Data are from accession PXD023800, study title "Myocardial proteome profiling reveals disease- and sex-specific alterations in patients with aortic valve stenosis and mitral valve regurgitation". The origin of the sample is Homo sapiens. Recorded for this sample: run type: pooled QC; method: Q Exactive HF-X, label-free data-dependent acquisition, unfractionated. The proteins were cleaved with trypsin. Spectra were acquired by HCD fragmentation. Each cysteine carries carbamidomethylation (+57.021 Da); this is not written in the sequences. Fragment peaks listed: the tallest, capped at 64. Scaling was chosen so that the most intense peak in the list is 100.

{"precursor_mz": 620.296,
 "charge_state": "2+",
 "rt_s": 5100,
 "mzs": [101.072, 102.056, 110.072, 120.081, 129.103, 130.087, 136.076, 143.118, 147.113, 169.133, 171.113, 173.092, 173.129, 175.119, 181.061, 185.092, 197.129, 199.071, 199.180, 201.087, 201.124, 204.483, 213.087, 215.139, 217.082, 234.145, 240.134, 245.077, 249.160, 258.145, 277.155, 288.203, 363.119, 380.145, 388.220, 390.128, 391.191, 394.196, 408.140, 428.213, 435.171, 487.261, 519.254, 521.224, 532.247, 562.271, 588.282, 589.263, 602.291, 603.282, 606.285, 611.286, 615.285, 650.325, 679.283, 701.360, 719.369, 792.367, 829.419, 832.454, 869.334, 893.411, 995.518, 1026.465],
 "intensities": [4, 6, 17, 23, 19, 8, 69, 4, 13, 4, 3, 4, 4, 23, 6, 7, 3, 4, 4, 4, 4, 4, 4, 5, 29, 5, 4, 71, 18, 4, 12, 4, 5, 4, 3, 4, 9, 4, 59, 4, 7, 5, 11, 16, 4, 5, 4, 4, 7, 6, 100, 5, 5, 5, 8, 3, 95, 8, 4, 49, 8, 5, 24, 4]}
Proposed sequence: DEYLISQSER
Probability correct: 99%
Competing matches: none
Mods: none
Molecular formula: C52H82N14O21
Theoretical neutral mass: 1238.5779 Da
Matched intensity: 71%
Source protein: Titin (TTN, Q8WZ42)
Residues: 7890-7899
Taxon: Homo sapiens
Precursor neutral mass: 1238.577 Da
Order not shown by the fragments: D1-E2, S8-E9
Annotated peaks: 101.072 [immonium Q] | 102.056 [immonium E] | 136.076 [immonium Y] | 173.129 [int IS-CO] | 175.119 [y1] | 201.124 [int IS] | 217.082 [a2] | 245.077 [b2] | 249.160 [int YL-CO] | 277.155 [int YL] | 380.145 [a3] | 390.128 [b3-H2O] | 391.191 [y3] | 408.140 [b3] | 519.254 [y4] | 521.224 [b4] | 589.263 [y5-NH3] | 606.285 [y5] | 611.286 [p-H2O++] | 701.360 [y6-H2O] | 719.369 [y6] | 832.454 [y7] | 995.518 [y8]